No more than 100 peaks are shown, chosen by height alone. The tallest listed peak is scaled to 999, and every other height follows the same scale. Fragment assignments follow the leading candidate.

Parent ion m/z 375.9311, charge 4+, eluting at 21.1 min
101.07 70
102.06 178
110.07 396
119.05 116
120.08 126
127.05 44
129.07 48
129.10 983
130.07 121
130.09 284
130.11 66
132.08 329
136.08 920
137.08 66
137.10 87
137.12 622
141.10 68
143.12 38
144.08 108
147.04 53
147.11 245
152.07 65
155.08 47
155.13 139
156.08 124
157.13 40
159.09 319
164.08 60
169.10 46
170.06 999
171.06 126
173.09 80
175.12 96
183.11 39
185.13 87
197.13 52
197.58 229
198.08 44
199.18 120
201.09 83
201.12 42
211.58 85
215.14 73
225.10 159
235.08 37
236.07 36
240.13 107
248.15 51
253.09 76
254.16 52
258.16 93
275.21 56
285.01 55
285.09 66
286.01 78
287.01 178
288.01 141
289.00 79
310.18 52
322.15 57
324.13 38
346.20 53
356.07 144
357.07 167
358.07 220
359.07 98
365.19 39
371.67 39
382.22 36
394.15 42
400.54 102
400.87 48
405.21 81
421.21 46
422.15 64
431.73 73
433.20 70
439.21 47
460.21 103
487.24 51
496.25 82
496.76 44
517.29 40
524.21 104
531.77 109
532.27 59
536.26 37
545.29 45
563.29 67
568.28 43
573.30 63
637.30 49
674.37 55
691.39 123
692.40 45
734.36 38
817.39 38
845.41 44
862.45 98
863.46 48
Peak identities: immonium Q 101.07 | immonium E 102.06 | immonium H 110.07 | y1-H2O 129.10 | y1-NH3 130.09 | y1-H2O M+1 130.11 | immonium Y 136.08 | immonium Y M+1 137.08 | y1 147.11 | immonium W 159.09 | y2 310.18 | internal-DHA 324.13 | y5²⁺ 346.20 | precursor-NH3⁴⁺ 371.67 | internal-PRQ 382.22 | y10³⁺ 400.54 | y10³⁺ M+1 400.87 | y3-NH3 421.21 | y7²⁺ 431.73 | y8-H2O²⁺ 487.24 | y8²⁺ 496.25 | y8²⁺ M+1 496.76 | y9²⁺ 531.77 | y9²⁺ M+1 532.27 | y5-NH3 674.37 | y5 691.39 | y5 M+1 692.40 | y7 862.45 | y7 M+1 863.46
Peptide: WDHAEGNPRQYK (99%)
Mods: none
Calculated monoisotopic mass: 1499.6906 Da
Precursor mass error: +3.1 ppm
Intensity explained: 39%
Bonds covered: 7 of 11
Protein match: Collagen alpha-1(XII) chain (COL12A1, Q99715)
Protein positions: 1864-1875
Taxon: Homo sapiens

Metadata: Sample species: Homo sapiens. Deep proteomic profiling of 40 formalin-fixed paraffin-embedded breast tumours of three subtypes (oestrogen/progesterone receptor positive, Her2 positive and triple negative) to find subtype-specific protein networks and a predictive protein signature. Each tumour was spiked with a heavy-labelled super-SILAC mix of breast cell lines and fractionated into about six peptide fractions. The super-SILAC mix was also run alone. Sample details: material: breast tumour tissue (FFPE) spiked with super-SILAC mix. Proteolysis was carried out with trypsin. Acquired with HCD fragmentation.